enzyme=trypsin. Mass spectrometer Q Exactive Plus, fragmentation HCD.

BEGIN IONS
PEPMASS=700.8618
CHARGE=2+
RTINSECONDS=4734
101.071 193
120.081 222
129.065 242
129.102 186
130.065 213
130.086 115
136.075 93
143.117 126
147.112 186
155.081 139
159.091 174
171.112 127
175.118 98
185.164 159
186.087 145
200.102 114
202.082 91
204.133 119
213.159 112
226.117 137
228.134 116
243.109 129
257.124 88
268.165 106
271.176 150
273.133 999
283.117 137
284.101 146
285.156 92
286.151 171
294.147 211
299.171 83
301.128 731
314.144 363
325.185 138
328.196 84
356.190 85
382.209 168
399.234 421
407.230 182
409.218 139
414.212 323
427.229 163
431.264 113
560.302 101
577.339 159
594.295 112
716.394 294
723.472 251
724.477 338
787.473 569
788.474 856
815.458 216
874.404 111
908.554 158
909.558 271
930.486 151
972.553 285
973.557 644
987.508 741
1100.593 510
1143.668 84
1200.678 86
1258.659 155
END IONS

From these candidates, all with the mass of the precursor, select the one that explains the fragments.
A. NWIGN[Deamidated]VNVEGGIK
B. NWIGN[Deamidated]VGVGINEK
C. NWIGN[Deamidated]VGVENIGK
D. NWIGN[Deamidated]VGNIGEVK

Choice C (NWIGN[Deamidated]VGVENIGK). Matched b and y fragment ions: 8 for A, 9 for B, 11 for C and 8 for D.

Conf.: 99%
Identified fragments: a(2) = 273.133, y(10) = 987.508, b(2) = 301.128, y(11) = 1100.593, b(3) = 414.212, y(7) = 716.394, y(8) = 815.458, y(1) = 147.112, y(1)-H2O = 129.102, immonium W = 159.091, y(9) = 930.486, b(2)-NH3 = 284.101, b(2)-H2O = 283.117, y(2) = 204.133, y(1)-NH3 = 130.086, y(4) = 431.264, y(5) = 560.302, int(NIG) = 285.156